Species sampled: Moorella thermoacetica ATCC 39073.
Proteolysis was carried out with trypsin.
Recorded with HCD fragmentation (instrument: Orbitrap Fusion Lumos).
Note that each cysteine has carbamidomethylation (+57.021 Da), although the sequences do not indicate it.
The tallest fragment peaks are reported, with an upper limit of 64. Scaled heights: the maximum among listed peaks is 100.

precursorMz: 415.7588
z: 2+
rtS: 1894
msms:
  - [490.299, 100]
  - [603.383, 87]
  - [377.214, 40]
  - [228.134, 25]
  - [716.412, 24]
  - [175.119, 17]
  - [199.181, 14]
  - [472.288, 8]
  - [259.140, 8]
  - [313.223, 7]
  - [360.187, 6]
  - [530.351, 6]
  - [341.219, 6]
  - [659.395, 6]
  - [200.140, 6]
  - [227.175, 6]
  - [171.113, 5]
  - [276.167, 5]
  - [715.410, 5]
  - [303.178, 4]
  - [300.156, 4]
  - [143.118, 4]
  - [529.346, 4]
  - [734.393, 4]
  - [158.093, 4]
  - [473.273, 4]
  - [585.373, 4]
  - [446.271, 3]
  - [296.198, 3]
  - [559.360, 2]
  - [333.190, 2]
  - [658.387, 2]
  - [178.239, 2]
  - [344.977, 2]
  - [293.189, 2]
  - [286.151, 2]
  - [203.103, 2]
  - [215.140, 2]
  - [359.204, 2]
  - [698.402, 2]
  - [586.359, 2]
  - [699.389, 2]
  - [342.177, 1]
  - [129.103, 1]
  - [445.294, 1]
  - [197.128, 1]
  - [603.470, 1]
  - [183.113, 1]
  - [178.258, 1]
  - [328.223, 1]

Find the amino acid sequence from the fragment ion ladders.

The precursor has m/z 415.7588 and charge 2+, which gives a neutral mass of 829.503 Da.

We read the y series from the C-terminus, starting from water plus a proton (19.018):
y1 175.119: +156.101 = R
y2 276.167: +101.048 = T
y3 377.214: +101.047 = T
y4 490.299: +113.085 = L/I
y5 603.383: +113.084 = L/I
Gap from the last y ion to MH+: 227.13 = a gap, perhaps A + R, or L/I + N, or Q + V

b series, read from the N-terminus, beginning at a proton (1.007):
b(n) 228.134: +227.127 = a gap, perhaps A + R, or L/I + N, or Q + V
b(n) 341.219: +113.085 = L/I

The steps fix [227.127]LLTTR, where a mass stands for residues that they leave open. I and L are not distinguished.

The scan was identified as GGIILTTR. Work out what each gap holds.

227.127 = GGI (calculated 227.127)
Its calculated mass is 829.502 Da, and the precursor gives 829.503.

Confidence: almost certain
Fragment ions: 143.118 (internal GI-CO) | 158.093 (y1-NH3) | 171.113 (internal GI) | 175.119 (y1) | 197.128 (internal LT-H2O) | 199.181 (internal II-CO) | 200.140 (a3) | 203.103 (internal TT) | 215.140 (internal LT) | 227.175 (internal II) | 228.134 (b3) | 259.140 (y2-NH3) | 276.167 (y2) | 293.189 (y5-H2O^2+) | 313.223 (a4) | 328.223 (internal ILT) | 341.219 (b4) | 359.204 (y3-H2O) | 360.187 (y3-NH3) | 377.214 (y3) | 472.288 (y4-H2O) | 473.273 (y4-NH3) | 490.299 (y4) | 585.373 (y5-H2O) | 586.359 (y5-NH3) | 603.383 (y5)